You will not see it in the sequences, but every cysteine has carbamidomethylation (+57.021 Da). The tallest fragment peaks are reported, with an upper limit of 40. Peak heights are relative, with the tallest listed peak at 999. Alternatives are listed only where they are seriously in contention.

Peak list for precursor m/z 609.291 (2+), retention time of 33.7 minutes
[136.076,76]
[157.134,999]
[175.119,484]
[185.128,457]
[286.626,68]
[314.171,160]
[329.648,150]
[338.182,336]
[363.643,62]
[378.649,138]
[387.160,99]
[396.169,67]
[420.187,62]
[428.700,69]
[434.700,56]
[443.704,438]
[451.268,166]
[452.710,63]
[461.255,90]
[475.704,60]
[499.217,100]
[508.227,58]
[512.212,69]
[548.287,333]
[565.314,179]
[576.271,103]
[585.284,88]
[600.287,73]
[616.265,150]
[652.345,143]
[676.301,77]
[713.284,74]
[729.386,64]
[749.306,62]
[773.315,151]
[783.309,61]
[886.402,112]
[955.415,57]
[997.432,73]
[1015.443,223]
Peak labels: {"y1 +R": 175.119, "y2 +Y": 338.182, "y3 +L": 451.268, "y4 +N": 565.314, "y5 +S": 652.345, "y6²⁺ +D[Cation:Al]": 396.169, "y7²⁺ +L": 452.710, "b2 +AL": 185.128, "b3 +E": 314.171, "y4-NH3": 548.287, "y6-H2O": 773.315, "y6-H2O²⁺": 387.160, "y7-H2O": 886.402, "y7-H2O²⁺": 443.704, "y8-H2O": 1015.443, "y8-H2O²⁺": 508.227, "b7-H2O": 749.306, "a2": 157.134, "precursor-H2O²⁺": 600.287, "Imm-Y": 136.076}
Proposed sequence: ALELDSNLYR with an aluminium ion in place of three protons (+23.958 Da) (unlocalised)
Chance of being right: 0.90
Organism: Homo sapiens; Measured neutral mass: 1216.567 Da

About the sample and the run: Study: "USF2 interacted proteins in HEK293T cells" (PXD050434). The sample was prepared from Homo sapiens. Sample details: strain: HEK293T; material: cells; genotype: overexpression of GFP-USF2; treatment: GFP-Trap pull-down (bait GFP-USF2); extract: GFP-Trap eluate. The sample was digested using trypsin. MS instrument: Orbitrap Exploris 240 | fragmentation: HCD.